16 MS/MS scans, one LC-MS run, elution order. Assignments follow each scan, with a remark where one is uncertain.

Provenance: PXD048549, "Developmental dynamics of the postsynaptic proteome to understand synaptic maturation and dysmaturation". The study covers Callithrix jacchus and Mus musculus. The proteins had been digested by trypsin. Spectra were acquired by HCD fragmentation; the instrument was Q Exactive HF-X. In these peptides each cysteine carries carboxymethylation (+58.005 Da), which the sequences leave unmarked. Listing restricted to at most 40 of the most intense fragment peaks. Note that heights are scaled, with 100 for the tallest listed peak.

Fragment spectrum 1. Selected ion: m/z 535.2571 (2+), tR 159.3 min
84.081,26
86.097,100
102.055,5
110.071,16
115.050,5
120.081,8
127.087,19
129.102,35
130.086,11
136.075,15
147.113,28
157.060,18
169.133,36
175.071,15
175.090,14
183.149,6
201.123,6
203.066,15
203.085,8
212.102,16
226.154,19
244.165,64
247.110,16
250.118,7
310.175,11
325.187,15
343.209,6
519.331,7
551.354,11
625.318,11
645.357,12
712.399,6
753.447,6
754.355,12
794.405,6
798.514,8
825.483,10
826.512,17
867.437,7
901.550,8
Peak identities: 147.113 is y1 +K, 310.175 is y2 +Y, 625.318 is y5 +DSL, 754.355 is y6 +E, 867.437 is y7 +L, 203.066 is b2 +SD, 129.102 is y1-H2O, 130.086 is y1-NH3, 175.071 is a2, 84.081 is immonium K-NH3, 86.097 is immonium L/I, 102.055 is immonium E, 136.075 is immonium Y
Shortlist:
1) SDLEDSLYK (confidence 99%)

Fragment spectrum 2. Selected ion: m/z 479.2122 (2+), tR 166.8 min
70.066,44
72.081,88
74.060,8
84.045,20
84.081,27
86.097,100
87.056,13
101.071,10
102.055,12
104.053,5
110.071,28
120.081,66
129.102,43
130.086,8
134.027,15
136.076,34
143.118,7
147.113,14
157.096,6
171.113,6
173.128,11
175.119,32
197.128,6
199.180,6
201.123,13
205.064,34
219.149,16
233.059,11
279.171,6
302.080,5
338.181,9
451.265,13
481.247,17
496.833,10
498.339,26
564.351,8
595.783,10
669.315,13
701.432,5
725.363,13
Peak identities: 175.119 is y1 +R, 338.181 is y2 +Y, 451.265 is y3 +L, 564.351 is y4 +L, 725.363 is y5 +C, 233.059 is b2 +AC, 205.064 is a2, 86.097 is immonium L/I, 136.076 is immonium Y
Shortlist:
1) ACCLLYR (confidence 80%)

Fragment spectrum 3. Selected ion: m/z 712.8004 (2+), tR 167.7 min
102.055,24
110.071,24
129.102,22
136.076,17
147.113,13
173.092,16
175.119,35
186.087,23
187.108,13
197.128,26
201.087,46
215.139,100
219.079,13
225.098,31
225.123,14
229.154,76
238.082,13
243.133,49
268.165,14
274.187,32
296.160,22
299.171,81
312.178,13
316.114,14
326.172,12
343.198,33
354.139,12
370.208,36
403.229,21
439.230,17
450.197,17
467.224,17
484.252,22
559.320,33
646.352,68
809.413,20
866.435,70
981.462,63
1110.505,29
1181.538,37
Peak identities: no assignments
Shortlist: none found

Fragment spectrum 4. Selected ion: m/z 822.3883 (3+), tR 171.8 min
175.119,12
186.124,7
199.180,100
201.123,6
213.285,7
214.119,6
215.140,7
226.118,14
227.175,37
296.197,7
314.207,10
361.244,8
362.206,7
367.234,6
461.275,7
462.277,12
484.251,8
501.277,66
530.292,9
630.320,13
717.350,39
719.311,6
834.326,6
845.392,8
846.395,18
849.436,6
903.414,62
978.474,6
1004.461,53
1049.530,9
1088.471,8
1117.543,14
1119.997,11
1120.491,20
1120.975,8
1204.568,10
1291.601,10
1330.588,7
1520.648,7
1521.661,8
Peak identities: 175.119 is y1 +R, 501.277 is y4 +PQT, 630.320 is y5 +E, 717.350 is y6 +S, 846.395 is y7 +E, 903.414 is y8 +G, 1004.461 is y9 +T, 1117.543 is y10 +L, 1204.568 is y11 +S, 1291.601 is y12 +S, 1521.661 is y14 +DN(deam), 1119.997 is y21^2, 227.175 is b2 +II, 314.207 is b3 +S, 484.251 is y4-NH3, 296.197 is b3-H2O, 367.234 is b4-H2O, 1330.588 is b13-H2O, 199.180 is a2, 201.123 is int(IS), 215.140 is int(LT), 226.118 is int(PQ), 1120.491 is y21^2 iso1
Shortlist:
1) IISANGCKVDN(deam)SSLTGESEPQTR (confidence 55%)
2) IISAN(deam)GCKVDNSSLTGESEPQTR (confidence 30%)
The fragments leave the site open.

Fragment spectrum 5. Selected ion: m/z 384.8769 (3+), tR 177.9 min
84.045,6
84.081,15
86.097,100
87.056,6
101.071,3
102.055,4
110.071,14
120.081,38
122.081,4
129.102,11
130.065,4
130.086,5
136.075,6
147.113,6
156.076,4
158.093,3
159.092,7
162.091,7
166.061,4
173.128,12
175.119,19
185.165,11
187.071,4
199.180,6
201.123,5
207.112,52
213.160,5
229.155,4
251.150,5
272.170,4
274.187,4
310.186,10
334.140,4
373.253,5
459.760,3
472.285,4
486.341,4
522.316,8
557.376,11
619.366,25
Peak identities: 229.155 is y2 +PL, 522.316 is y4 +HR, 619.366 is y5 +P, 310.186 is y5^2, 459.760 is y8^2 +ADL, 207.112 is a2, 187.071 is int(AD), 334.140 is int(FAD), 86.097 is immonium L/I, 110.071 is immonium H, 120.081 is immonium F
Shortlist:
1) SFADLPHRPL (confidence 45%)

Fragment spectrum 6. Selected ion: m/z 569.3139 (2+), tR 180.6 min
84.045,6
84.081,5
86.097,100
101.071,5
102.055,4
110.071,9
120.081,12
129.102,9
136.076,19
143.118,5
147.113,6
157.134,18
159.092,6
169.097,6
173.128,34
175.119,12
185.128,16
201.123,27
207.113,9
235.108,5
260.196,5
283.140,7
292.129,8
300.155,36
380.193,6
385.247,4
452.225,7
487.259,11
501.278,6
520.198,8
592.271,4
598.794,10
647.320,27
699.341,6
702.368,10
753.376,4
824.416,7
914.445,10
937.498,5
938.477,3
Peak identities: 147.113 is y1 +K, 260.196 is y2 +I, 753.376 is y6, 824.416 is y7 +A, 937.498 is y8 +L, 201.123 is b2 +SL, 385.247 is b4 +LA, 129.102 is y1-H2O, 173.128 is a2, 157.134 is int(LA-CO), 185.128 is int(LA), 84.045 is immonium E-H2O, 84.081 is immonium K-NH3, 86.097 is immonium L/I, 102.055 is immonium E, 136.076 is immonium Y
Shortlist:
1) SLLAENSYIK (confidence 75%)

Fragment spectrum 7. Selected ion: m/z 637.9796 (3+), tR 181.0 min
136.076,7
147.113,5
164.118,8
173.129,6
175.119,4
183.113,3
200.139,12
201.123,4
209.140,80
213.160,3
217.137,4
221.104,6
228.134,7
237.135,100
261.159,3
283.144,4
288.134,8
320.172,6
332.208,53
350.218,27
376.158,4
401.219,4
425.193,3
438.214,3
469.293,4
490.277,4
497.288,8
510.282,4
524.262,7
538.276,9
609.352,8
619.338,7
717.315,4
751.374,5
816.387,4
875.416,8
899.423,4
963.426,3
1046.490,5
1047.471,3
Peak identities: 147.113 is y1 +K, 875.416 is y7, 438.214 is y7^2, 899.423 is y16^2, 751.374 is b7, 201.123 is a2
Shortlist:
1) LDHALNSPTSPCEEVIK isolated at M+1 (confidence 45%)

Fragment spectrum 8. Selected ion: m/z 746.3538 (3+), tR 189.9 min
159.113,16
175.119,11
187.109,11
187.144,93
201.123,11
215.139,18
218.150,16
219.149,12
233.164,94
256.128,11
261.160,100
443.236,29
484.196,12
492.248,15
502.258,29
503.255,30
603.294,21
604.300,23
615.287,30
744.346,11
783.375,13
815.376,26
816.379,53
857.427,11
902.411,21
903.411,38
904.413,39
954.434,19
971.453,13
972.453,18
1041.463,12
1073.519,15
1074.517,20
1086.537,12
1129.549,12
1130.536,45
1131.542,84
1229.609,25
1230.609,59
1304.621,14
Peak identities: 218.150 is y2 +AK, 492.248 is y4 +CI, 783.375 is y6 +YQ, 954.434 is y8 +GN, 1041.463 is y9 +S, 215.139 is b2 +TL, 201.123 is y2-NH3, 187.144 is a2
Shortlist:
1) TLQITHVSEADSGNYQCIAK isolated at M+1 (confidence 65%)
2) TLQ(deam)ITHVSEADSGNYQCIAK (confidence 20%)
The 1 Da shift has two readings: isotope or deamidation.

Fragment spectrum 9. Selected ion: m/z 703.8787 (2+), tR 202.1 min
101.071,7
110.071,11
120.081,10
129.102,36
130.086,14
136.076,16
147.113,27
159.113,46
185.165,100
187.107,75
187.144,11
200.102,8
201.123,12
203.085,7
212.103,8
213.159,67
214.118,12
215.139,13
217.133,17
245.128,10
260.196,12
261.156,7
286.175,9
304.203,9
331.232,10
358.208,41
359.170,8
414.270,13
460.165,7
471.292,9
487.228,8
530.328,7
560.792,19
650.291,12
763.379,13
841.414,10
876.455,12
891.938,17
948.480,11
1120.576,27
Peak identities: 147.113 is y1 +K, 261.156 is y2 +N, 358.208 is y3 +P, 471.292 is y4 +L, 876.455 is y7 +NQY, 1120.576 is y9 +PF, 560.792 is y9^2, 187.107 is b2 +SV, 286.175 is b3 +V, 129.102 is y1-H2O, 130.086 is y1-NH3, 159.113 is a2, 212.103 is int(PN), 217.133 is int(PF-CO), 245.128 is int(PF), 359.170 is int(PFN), 487.228 is int(PFNQ), 650.291 is int(PFNQY), 763.379 is int(PFNQYL), 101.071 is immonium Q, 120.081 is immonium F, 136.076 is immonium Y
Shortlist:
1) SVVPFNQYLPNK isolated at M+1 (confidence 99%)
Protein match: LIM and calponin homology domains 1 (LIMCH1, F7HP10); Protein's organism: Callithrix jacchus

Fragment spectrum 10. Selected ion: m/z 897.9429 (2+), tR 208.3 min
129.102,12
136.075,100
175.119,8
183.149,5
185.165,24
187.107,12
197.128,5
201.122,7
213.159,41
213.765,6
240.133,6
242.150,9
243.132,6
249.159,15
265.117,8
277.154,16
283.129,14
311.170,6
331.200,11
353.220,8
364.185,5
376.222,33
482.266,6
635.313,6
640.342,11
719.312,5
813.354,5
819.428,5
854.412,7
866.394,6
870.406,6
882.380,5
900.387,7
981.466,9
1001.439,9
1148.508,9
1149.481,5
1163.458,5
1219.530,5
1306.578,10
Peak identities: 283.129 is y2 +YT, 813.354 is y7, 900.387 is y8 +S, 1001.439 is y9 +T, 1148.508 is y10 +F, 1306.578 is y12 +SA, 213.159 is b2 +VL, 376.222 is b3 +Y, 265.117 is y2-H2O, 882.380 is y8-H2O, 185.165 is a2, 201.122 is int(LS), 249.159 is int(LY-CO), 277.154 is int(LY), 364.185 is int(YLS), 136.075 is immonium Y
Shortlist:
1) VLYLSAFTSKDEGTYT (confidence 99%)
Protein match: Thy-1 membrane glycoprotein (THY1, A0A5F4WGV9); Protein's organism: Callithrix jacchus

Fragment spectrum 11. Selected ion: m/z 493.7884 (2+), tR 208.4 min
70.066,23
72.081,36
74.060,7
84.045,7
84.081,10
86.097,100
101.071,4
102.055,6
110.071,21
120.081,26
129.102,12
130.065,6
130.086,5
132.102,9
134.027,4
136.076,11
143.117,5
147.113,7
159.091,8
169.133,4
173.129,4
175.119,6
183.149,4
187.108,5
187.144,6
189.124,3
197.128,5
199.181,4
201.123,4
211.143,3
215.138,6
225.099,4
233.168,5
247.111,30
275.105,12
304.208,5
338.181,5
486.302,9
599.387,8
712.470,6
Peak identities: 175.119 is y1 +R, 486.302 is y4 +TLP, 599.387 is y5 +L, 712.470 is y6 +L, 275.105 is b2 +CL, 134.027 is a1, 247.111 is a2, 183.149 is int(LP-CO), 187.144 is int(LT-CO), 197.128 is int(LT-H2O), 211.143 is int(LP), 215.138 is int(LT), 70.066 is immonium P, 74.060 is immonium T, 86.097 is immonium L/I
Shortlist:
1) CLLLTLPR (confidence 65%)

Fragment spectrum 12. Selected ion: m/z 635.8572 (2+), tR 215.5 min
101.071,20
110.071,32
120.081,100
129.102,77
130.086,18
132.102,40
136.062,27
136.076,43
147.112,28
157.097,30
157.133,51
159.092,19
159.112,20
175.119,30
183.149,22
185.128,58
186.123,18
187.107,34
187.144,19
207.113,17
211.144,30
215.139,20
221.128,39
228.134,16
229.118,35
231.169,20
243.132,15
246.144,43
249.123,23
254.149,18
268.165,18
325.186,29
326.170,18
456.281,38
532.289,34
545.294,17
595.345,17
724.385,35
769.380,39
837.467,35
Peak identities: 147.112 is y1 +K, 595.345 is y5, 724.385 is y6 +E, 837.467 is y7 +L, 185.128 is b2 +LA, 129.102 is y1-H2O, 130.086 is y1-NH3, 268.165 is b3-H2O, 157.133 is a2, 120.081 is immonium F
Shortlist:
1) LATFLESTFLK isolated at M+1 (confidence 99%)
Protein match: Nuclear receptor-binding protein 2 (NRBP2, A0A5F4VWM4); Protein's organism: Callithrix jacchus

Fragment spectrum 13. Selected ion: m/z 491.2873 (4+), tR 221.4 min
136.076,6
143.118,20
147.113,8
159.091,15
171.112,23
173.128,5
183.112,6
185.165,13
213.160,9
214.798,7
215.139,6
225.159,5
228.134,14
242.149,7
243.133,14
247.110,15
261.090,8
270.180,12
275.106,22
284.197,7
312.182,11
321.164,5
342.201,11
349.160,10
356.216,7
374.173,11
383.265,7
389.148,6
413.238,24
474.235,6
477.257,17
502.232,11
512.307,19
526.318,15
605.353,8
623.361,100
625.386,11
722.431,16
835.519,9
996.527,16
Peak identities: 147.113 is y1 +K, 623.361 is y6, 312.182 is y6^2, 722.431 is y7 +V, 835.519 is y8 +L, 996.527 is y9 +C, 171.112 is b2 +VA, 270.180 is b3 +V, 383.265 is b4 +L, 512.307 is b5 +E, 625.386 is b6 +I, 143.118 is a2, 185.165 is int(VL-CO), 213.160 is int(VL), 215.139 is int(LE-CO), 228.134 is int(GAV), 242.149 is int(LGA), 243.133 is int(LE), 247.110 is int(CL-CO), 261.090 is int(VC), 275.106 is int(CL), 284.197 is int(AVL), 342.201 is int(VLE), 349.160 is int(PGGH), 356.216 is int(LEI), 374.173 is int(VCL), 389.148 is int(GAVC), 413.238 is int(AVLE), 477.257 is int(PGGHK)
Shortlist:
1) VAVLEILGAVCLVPGGHKK isolated at M+1 (confidence 99%)

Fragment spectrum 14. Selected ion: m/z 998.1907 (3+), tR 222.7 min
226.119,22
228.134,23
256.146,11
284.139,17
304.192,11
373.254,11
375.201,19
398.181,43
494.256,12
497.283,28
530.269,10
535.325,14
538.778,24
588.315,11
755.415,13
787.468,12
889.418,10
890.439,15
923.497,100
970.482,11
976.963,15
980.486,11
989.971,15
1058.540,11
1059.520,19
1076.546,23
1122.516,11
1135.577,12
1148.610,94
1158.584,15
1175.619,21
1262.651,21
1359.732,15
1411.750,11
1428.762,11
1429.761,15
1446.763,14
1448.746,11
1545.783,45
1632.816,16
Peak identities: 535.325 is y4, 755.415 is y6 +GY, 923.497 is y8 +PA, 1148.610 is y10 +PQ, 1262.651 is y11 +N, 1448.746 is y12 +W, 1545.783 is y13 +P, 1632.816 is y14 +S, 1076.546 is b10, 538.778 is b10^2, 1175.619 is b11 +V, 588.315 is b11^2, 1359.732 is b13 +LA, 1446.763 is b14 +S, 889.418 is b8-NH3, 494.256 is b9-H2O^2, 1058.540 is b10-H2O, 1059.520 is b10-NH3, 530.269 is b10-NH3^2, 1158.584 is b11-NH3, 1428.762 is b14-H2O, 226.119 is int(PQ), 228.134 is int(NL), 256.146 is int(PW-CO), 284.139 is int(PW), 398.181 is int(PWN), 1429.761 is b14-H2O iso1
Shortlist:
1) QHTPNLQSVAVLASPWNPQPAGYFQLK isolated at M+1 (confidence 90%)
Protein match: KIAA1549 like (KIAA1549L, A0A5F4WJC1); Protein's organism: Callithrix jacchus

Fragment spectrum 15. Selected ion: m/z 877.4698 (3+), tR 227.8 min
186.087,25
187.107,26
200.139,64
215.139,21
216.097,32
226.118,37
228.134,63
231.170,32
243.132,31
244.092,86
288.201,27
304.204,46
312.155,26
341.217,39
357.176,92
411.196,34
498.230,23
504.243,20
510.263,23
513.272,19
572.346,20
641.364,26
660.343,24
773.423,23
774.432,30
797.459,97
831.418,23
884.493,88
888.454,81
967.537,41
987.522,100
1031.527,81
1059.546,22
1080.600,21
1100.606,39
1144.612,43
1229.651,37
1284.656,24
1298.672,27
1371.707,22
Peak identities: no assignments
Shortlist: no peptide assigned

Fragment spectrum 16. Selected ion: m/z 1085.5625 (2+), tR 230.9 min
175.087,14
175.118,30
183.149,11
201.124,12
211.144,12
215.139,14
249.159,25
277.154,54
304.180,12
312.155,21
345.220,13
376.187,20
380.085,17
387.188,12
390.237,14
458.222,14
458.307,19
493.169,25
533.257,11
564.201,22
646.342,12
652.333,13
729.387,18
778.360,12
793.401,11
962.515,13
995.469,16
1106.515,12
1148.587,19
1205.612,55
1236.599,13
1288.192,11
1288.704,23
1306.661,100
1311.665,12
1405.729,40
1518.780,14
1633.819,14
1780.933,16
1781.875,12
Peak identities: 175.118 is y1 +R, 345.220 is y3 +VA, 458.307 is y4 +I, 1148.587 is y10, 1205.612 is y11 +G, 1306.661 is y12 +T, 1405.729 is y13 +V, 277.154 is b2 +YL, 390.237 is b3 +I, 652.333 is b5 +FD, 249.159 is a2, 201.124 is int(VT), 376.187 is int(IFD)
Shortlist:
1) YLIFDLVTGGELFEDIVAR (confidence 90%)